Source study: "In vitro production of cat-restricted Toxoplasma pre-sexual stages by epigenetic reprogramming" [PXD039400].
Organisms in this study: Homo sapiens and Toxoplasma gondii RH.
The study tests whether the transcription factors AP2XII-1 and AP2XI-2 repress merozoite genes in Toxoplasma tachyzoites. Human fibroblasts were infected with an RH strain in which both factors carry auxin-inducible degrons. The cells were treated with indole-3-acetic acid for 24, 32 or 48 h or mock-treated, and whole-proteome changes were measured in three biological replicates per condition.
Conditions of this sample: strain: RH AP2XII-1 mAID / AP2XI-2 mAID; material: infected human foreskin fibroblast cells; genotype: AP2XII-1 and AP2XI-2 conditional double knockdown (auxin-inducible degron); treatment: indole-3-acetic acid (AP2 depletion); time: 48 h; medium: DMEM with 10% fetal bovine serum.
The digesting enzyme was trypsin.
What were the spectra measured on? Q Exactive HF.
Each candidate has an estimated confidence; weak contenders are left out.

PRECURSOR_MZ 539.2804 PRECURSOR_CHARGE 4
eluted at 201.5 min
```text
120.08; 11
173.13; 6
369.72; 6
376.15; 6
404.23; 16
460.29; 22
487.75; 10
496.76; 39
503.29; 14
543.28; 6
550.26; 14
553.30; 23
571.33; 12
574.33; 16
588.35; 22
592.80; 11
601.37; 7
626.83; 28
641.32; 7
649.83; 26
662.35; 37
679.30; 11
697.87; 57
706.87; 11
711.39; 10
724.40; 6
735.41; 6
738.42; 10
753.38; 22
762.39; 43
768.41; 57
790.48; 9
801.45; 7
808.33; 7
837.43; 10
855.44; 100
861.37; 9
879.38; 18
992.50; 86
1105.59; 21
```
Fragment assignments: 404.23 (y4+) | 503.29 (y5+) | 574.33 (y6+) | 711.39 (y7+) | 768.41 (y8+) | 855.44 (y9+) | 992.50 (y10+) | 496.76 (y10++) | 1105.59 (y11+) | 553.30 (y11++) | 626.83 (y12++) | 662.35 (y13++) | 697.87 (y14++) | 762.39 (y15++) | 837.43 (y9-H2O+) | 487.75 (y10-H2O++) | 753.38 (y15-H2O++) | 120.08 (F immonium)
Plausible peptides:
#1 ETLSSLEAAFLHSGHAVAASR [high]
PTMs: none
Formula: C93H148N28O31
Calculated mass: 2153.0865 Da
Mass error: +2.8 ppm
Bond coverage: 12 of 20
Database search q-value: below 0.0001